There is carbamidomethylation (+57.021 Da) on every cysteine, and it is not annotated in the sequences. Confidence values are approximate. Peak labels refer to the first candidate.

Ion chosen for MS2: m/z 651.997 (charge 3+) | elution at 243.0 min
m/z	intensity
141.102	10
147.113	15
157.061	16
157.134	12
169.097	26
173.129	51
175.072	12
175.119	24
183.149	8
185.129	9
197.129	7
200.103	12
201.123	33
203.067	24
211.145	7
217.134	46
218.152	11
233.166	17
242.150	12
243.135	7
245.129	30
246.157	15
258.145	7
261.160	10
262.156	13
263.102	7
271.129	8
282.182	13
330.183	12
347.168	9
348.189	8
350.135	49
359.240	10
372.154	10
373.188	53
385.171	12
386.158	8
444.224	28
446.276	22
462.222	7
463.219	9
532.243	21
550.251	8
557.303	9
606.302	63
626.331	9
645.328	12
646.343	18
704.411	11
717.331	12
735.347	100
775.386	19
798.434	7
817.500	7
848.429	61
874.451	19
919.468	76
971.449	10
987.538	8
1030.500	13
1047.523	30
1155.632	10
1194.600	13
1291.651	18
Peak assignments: y6 (735.35) | y8 (919.47) | y5 (606.30) | y7 (848.43) | internal-PFQ (373.19) | internal-LS-CO (173.13) | b3 (350.14) | internal-PF-CO (217.13) | internal-LS (201.12) | internal-PF (245.13) | y9 (1047.52) | internal-PFQA (444.22) | y1 (175.12) | b2 (203.07) | y4 (446.28) | b5-H2O (532.24) | y11 (1291.65) | internal-FL-CO (233.17) | y2 (246.16) | y9-NH3 (1030.50) | y10 (1194.60) | a2 (175.07) | internal-QA (200.10) | y6-H2O (717.33) | b6-H2O (645.33) | internal-AI-CO (157.13) | internal-FLS-H2O (330.18) | internal-FL (261.16) | y3 (359.24) | internal-AI (185.13) | b4 (463.22) | internal-LP-CO (183.15) | b5 (550.25) | internal-FLS (348.19) | internal-LP (211.15) | internal-IE (243.14) | internal-DF (263.10)
Candidate: SDFLSLPFQAIECSLAR (very strong)
Modifications: only the fixed ones | Chemical formula: C87H136N22O27S | Monoisotopic mass: 1952.9666 Da | Cleavages seen: 15 of 16 | Source protein: Tudor and KH domain-containing protein (TDRKH, Q9Y2W6) | Residues: 407-423 | Species: Homo sapiens | Observed mass: 1952.969 Da | Residues the ladder does not order: S1-D2

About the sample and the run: Sample source (organism): Homo sapiens. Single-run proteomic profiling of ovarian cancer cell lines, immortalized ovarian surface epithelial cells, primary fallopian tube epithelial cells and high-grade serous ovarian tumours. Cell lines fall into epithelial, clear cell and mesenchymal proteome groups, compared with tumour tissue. Conditions of this sample: material: cell line; strain: OVCAR3. Digestion of the proteins employed trypsin. Fragmentation mode: HCD.